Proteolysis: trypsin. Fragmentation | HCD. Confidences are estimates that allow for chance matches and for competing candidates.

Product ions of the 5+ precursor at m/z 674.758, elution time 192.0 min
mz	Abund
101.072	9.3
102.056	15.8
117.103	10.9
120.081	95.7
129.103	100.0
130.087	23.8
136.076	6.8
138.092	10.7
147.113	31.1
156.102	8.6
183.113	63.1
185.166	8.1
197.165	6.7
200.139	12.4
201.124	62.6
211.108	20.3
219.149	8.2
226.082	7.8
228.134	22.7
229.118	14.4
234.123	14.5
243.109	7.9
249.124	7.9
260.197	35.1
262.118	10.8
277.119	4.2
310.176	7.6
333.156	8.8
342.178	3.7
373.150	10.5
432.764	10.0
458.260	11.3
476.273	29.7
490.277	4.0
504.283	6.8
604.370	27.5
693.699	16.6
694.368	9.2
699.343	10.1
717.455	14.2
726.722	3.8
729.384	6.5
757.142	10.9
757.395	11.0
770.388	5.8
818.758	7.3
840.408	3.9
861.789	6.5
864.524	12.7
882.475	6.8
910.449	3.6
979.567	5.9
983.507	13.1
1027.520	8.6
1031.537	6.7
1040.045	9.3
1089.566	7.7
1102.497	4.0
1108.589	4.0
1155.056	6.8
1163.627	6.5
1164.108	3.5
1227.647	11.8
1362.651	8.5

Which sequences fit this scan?
1. EVVQNFAKEFVISDRKELEEDFIKSELK | near certain

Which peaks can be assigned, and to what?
{"immonium Q": 101.07, "a1": 102.06, "immonium F": 120.08, "y1-18": 129.10, "y1-17": 130.09, "y1": 147.11, "int. AK": 200.14, "a2": 201.12, "b2-18": 211.11, "int. VQ": 228.13, "b2": 229.12, "int. NF-28": 234.12, "int. QN": 243.11, "int. EF-28": 249.12, "y2": 260.20, "int. NF": 262.12, "int. EF": 277.12, "b3-18": 310.18, "int. NFA": 333.16, "int. VQN": 342.18, "y7^2": 432.76, "y4-18": 458.26, "y4": 476.27, "y8^2": 490.28, "int. KEFV": 504.28, "y5": 604.37, "y17^3": 693.70, "b12-17^2": 694.37, "b6-18": 699.34, "y6": 717.46, "y18^3": 726.72, "b7-18": 770.39, "y20^3": 818.76, "y7": 864.52, "y14^2": 882.48, "y16^2": 983.51, "b9-18": 1027.52, "y17-17^2": 1031.54, "y17^2": 1040.05, "y18^2": 1089.57, "y9": 1108.59, "y20^2": 1227.65}

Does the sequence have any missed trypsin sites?
4 found, after K8, R15, K16 and K24.